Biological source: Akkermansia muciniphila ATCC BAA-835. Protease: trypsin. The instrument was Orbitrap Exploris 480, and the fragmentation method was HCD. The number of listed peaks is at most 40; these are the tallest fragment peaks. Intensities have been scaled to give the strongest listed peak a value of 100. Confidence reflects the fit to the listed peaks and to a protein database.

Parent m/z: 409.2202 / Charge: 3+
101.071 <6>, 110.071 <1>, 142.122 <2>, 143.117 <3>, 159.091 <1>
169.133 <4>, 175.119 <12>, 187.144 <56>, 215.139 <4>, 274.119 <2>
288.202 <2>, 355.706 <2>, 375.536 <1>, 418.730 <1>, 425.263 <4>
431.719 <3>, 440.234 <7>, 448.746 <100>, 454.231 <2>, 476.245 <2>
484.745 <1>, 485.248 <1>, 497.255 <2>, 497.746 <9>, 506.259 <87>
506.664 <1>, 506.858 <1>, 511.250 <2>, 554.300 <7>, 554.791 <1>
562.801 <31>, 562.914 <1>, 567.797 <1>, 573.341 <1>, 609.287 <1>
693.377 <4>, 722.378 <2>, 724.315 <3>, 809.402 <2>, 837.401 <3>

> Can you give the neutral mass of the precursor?
By the relation M = (m/z − 1.00728) × 3, M is 1224.639 Da.

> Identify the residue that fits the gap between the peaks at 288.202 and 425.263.
A residue mass of 137.059, that of histidine (H), matches the observed gap of 137.061.

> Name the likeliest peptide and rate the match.
TLDWREHIR 0.99

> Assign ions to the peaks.
imm(H) = 110.071, imm(W) = 159.091, y1 = 175.119, a2 = 187.144, b2 = 215.139, y2 = 288.202, y5^2 = 355.706, y8^3 = 375.536, y3 = 425.263, y6-NH3^2 = 440.234, y6^2 = 448.746, y7-H2O^2 = 497.255, y7-NH3^2 = 497.746, y7^2 = 506.259, y4 = 554.300, y8^2 = 562.801, int. WREH = 609.287, y5-NH3 = 693.377